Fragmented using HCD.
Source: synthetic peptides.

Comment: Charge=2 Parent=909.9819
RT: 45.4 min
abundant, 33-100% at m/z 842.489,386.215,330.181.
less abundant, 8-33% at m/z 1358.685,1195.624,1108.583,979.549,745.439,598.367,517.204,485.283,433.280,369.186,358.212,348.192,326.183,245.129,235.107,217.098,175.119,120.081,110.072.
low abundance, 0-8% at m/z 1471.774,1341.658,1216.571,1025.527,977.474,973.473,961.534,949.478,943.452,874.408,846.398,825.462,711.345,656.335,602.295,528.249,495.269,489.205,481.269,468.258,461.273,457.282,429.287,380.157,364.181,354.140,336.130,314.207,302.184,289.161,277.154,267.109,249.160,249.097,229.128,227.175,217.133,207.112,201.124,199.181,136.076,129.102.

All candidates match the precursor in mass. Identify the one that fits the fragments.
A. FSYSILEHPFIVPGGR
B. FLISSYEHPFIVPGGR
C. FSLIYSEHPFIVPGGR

The answer is FSLIYSEHPFIVPGGR, option C.

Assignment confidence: firm
Matched peaks:
y1 175.119
y3 289.161
y4 386.215
y5 485.283
y6 598.367
y7 745.439
y8 842.489
y9 979.549
y10 1108.583
y11 1195.624
y12 1358.685
y13 1471.774
b2 235.107
b3 348.192
b4 461.273
b8 977.474
y4-NH3 369.186
y5-NH3 468.258
y8-NH3 825.462
y12-NH3 1341.658
b2-H2O 217.098
b3-H2O 330.181
b10-H2O^2 602.295
a2 207.112
a4 433.280
a8 949.478
internal LI-CO 199.181
internal SL 201.124
internal PF-CO 217.133
internal LI 227.175
internal PF 245.129
internal EH-H2O 249.097
internal IY-CO 249.160
internal EH 267.109
internal IY 277.154
internal SLI 314.207
internal SEH-H2O 336.130
internal SEH 354.140
internal PFI 358.212
internal PFIV 457.282
internal HPFI 495.269
internal YSEH 517.204
immonium H 110.072
immonium F 120.081
immonium Y 136.076